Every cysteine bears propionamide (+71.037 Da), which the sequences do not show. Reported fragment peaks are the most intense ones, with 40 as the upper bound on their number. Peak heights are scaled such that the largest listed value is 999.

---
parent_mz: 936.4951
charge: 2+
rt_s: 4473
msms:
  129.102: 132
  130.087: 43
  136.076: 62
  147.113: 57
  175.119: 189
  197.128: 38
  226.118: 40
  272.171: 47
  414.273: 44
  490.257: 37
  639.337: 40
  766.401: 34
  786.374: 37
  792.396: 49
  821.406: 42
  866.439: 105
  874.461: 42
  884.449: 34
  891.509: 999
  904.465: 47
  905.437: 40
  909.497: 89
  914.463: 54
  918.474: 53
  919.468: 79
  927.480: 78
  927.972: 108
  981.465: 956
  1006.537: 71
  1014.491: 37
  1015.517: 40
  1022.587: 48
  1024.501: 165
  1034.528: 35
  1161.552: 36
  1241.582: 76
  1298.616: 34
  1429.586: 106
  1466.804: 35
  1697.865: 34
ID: ITGPPERDDPYPVLFR (confidence 0.90)
Modifications: none; Precursor mass error: +9.6 ppm; Explained intensity: 65%; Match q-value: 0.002; Source protein: Protein virilizer homolog (VIRMA, Q69YN4); Location: 659-674; Species: Homo sapiens; Measured neutral mass: 1870.976 Da
Assignments: 136.076 is Y immonium | 175.119 is y1 | 197.128 is b2-H2O | 639.337 is y10^2+ | 792.396 is y13-NH3^2+ | 866.439 is b8 | 891.509 is y7 | 927.480 is p-H2O^2+ | 927.972 is p-NH3^2+ | 981.465 is b9 | 1006.537 is y8 | 1241.582 is b11 | 1697.865 is b15

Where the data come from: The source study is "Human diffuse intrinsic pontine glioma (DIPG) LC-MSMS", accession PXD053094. Taxon: Homo sapiens. Sample conditions: material: anti-Flag immunoprecipitate from whole-cell lysate; extract: Flag affinity pull-down, SDS-PAGE gel bands. Digestion of the proteins employed trypsin. Acquisition details: instrument Q Exactive HF, fragmentation HCD.